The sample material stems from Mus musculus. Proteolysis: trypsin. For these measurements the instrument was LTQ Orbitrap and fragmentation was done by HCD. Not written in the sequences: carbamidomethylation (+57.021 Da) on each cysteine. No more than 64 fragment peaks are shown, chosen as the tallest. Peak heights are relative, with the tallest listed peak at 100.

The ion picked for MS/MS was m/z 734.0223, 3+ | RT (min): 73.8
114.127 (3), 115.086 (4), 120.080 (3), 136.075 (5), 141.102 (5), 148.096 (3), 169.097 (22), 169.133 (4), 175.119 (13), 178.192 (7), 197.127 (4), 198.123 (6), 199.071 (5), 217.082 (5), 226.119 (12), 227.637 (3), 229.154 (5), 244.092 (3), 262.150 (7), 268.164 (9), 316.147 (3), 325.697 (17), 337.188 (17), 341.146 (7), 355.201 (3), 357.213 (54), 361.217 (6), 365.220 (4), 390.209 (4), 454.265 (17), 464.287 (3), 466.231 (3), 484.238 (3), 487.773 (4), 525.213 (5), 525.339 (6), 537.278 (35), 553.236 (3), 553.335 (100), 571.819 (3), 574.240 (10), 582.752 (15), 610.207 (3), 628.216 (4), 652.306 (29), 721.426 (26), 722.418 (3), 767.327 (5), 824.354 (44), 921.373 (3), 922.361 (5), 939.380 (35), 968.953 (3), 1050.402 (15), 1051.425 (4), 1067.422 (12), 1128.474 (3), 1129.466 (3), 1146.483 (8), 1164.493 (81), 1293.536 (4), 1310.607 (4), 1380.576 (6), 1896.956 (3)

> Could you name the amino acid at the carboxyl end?
Arginine, R.

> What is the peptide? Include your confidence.
[Dimethyl]-VTGAPVPAVSEPQDGDDFQSR
Estimated probability: 90%
Other candidates: none in contention

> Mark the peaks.
120.08: immonium F; 141.10: internal AP-CO; 169.10: internal AP; 169.13: internal PV-CO; 175.12: y1; 197.13: internal PV; 198.12: internal PQ-CO; 199.07: internal SE-H2O; 217.08: internal SE; 226.12: internal PQ; 229.15: b2; 244.09: internal QD; 262.15: y2; 268.16: b3-H2O; 341.15: internal PQD; 357.21: b4; 365.22: internal APVP; 390.21: y3; 454.27: b5; 464.29: internal PVPAV; 484.24: internal PAVSE; 525.21: y9-H2O²⁺; 525.34: a6; 537.28: y4; 553.34: b6; 574.24: y10-NH3²⁺; 582.75: y10²⁺; 652.31: y5; 721.43: b8; 767.33: y6; 824.35: y7; 921.37: y8-H2O; 922.36: y8-NH3; 939.38: y8; 1146.48: y10-H2O; 1164.49: y10; 1293.54: y11; 1380.58: y12

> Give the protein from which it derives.
Small ribosomal subunit protein uS2m (Mrps2, Q924T2), residues 38 to 58.